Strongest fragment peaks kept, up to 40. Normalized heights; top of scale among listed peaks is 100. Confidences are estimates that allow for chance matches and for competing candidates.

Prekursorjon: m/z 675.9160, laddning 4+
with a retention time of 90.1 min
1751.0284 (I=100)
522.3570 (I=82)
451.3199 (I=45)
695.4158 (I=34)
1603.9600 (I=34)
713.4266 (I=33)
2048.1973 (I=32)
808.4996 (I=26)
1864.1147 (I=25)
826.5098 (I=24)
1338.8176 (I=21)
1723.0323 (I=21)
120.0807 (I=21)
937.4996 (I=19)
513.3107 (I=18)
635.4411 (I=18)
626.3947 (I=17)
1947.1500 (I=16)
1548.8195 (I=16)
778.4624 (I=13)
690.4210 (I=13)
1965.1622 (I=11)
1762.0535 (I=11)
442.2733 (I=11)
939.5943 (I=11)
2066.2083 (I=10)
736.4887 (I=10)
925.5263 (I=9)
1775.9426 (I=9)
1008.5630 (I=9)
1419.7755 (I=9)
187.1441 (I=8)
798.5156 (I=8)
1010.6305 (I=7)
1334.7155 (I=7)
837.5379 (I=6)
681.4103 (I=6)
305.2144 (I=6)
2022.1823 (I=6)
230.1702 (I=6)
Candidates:
1. (+304.21)-HALSLIATARPPAFITTIAK(+304.21)	near certain
Bond coverage: 15 of 19
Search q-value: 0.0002
From protein: WD repeat-containing protein 7 (Wdr7, Q9ERH3)
Position in protein: 1255-1274
Residues the ladder does not order: T8-R10, P11-A13
Identified fragments: 1751.0284 -> b14 | 522.3570 -> y2 | 451.3199 -> y1 | 695.4158 -> b4-H2O | 1603.9600 -> b13 | 713.4266 -> b4 | 2048.1973 -> b17-H2O | 808.4996 -> b5-H2O | 1864.1147 -> b15 | 826.5098 -> b5 | 1338.8176 -> b10 | 1723.0323 -> a14 | 120.0807 -> imm(F) | 513.3107 -> b2 | 635.4411 -> y3 | 626.3947 -> b3 | 1947.1500 -> b16-H2O | 1965.1622 -> b16 | 1762.0535 -> y14 | 442.2733 -> b1 | 939.5943 -> b6 | 2066.2083 -> b17 | 736.4887 -> y4 | 798.5156 -> a5 | 1010.6305 -> b7 | 837.5379 -> y5 | 305.2144 -> whole tag

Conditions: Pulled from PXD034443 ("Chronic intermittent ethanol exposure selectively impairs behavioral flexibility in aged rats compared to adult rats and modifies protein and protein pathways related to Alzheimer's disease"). The sample originates from Rattus norvegicus. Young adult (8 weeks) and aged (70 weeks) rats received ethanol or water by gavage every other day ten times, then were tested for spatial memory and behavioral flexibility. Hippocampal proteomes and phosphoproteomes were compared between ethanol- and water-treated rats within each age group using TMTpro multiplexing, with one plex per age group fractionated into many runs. Conditions of this sample: material: hippocampus; time: young adult (8 weeks old at start); tmt mix: ethanol gavage and water gavage rats; fraction: 7. Proteolysis was carried out with trypsin. The measurements were made on Q Exactive HF.